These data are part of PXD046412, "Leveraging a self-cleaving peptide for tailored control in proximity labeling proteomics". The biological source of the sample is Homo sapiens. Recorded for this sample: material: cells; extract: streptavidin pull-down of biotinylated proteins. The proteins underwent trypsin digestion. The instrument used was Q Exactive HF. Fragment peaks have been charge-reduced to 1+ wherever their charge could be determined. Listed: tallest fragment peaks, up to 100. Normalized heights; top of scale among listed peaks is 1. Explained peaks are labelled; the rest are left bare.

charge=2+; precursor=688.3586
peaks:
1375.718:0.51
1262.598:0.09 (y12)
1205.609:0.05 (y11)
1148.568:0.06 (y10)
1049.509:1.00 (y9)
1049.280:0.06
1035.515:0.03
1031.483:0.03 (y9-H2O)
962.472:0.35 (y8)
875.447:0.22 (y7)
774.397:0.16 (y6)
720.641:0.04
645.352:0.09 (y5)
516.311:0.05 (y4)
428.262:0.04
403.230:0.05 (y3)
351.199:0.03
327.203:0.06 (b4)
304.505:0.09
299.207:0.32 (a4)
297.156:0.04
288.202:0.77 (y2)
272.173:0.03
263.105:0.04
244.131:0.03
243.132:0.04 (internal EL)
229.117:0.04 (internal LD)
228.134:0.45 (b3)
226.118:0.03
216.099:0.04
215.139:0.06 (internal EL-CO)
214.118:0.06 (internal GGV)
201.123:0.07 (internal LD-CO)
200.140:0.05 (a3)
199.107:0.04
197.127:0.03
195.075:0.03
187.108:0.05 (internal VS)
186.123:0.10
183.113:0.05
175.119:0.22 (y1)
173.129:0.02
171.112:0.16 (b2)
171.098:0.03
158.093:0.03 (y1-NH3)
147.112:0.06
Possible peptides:
1. LGGVSSTEELDIR [almost certain, 99%]
Mods: none | Formula: C57H98N16O23 | Precursor error: +2.6 ppm | Backbone bonds with an ion: 12 of 12 | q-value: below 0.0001 | From protein: E3 ubiquitin-protein ligase BRE1A (RNF20, Q5VTR2) | Position in protein: 37-49 | Taxon: Homo sapiens | Stretches of unproven order: none